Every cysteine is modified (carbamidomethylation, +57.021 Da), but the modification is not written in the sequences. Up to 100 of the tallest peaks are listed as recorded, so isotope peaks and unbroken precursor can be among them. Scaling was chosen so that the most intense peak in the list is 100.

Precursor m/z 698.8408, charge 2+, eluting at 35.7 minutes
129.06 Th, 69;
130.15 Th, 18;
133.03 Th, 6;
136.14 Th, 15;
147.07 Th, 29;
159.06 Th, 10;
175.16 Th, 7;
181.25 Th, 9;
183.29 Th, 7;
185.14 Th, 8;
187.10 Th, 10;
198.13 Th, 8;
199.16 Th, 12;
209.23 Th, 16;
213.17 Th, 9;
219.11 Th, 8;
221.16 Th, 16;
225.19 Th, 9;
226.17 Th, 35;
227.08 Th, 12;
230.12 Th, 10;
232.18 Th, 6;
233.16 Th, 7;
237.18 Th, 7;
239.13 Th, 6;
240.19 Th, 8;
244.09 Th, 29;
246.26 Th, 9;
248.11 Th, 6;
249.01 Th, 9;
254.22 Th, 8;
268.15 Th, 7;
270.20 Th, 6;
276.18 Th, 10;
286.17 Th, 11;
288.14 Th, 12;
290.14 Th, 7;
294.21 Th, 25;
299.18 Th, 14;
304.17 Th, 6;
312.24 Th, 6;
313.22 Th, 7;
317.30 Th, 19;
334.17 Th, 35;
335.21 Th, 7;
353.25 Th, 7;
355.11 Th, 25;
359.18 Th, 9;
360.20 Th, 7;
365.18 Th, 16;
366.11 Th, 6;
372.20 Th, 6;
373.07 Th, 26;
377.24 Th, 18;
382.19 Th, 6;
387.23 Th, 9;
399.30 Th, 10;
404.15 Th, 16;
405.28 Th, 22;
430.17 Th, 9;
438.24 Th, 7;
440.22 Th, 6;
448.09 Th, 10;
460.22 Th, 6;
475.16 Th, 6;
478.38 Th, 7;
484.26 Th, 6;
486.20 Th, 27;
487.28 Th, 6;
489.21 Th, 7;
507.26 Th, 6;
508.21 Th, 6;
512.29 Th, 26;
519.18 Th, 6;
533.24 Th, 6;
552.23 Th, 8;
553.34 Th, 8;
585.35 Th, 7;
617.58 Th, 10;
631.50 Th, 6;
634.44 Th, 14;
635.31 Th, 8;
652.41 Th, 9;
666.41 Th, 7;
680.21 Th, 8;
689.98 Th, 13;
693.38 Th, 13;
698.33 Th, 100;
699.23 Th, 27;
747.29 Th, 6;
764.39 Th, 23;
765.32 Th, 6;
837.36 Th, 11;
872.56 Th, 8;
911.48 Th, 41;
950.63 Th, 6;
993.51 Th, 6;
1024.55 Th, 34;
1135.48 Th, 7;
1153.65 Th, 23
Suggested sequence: DKELFACESAVK
Probability correct: 0.99
Chemical formula: C60H97N15O21S; Precursor mass error: -2.4 ppm; Explained intensity: 36%; Cleavages seen: 10 of 11; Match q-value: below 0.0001; Taxon: Homo sapiens; Observed mass: 1395.667 Da; Stretches of unproven order: D1-K2
Marked peaks: y(1)+ = 147.07, y(2)+ = 246.26, y(3)+ = 317.30, y(4)+ = 404.15, y(5)+ = 533.24, y(6)+ = 693.38, y(7)+ = 764.39, y(8)+ = 911.48, y(9)+ = 1024.55, y(10)+ = 1153.65, b(2)+ = 244.09, b(3)+ = 373.07, b(4)+ = 486.20, b(8)+ = 993.51, y(1)-H2O+ = 129.06, y(3)-H2O+ = 299.18, y(4)-NH3+ = 387.23, b(2)-H2O+ = 226.17, b(3)-H2O+ = 355.11, p-H2O++ = 689.98, b(4)+ isotope = 487.28, y(7)+ isotope = 765.32

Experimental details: Sample from Homo sapiens. Recorded for this sample: run type: fraction series; strain: HCCLM3; material: cultured cells; health: hepatocellular carcinoma; medium: DMEM with 10% fetal bovine serum; extract: whole-cell lysate tryptic peptides, high-pH reversed-phase fractionated; fraction: 2. Protein cleavage by trypsin. The mass spectrometer used was Q Exactive HF, with HCD as the fragmentation method. MS2 resolution: low (0.5 m/z tolerance).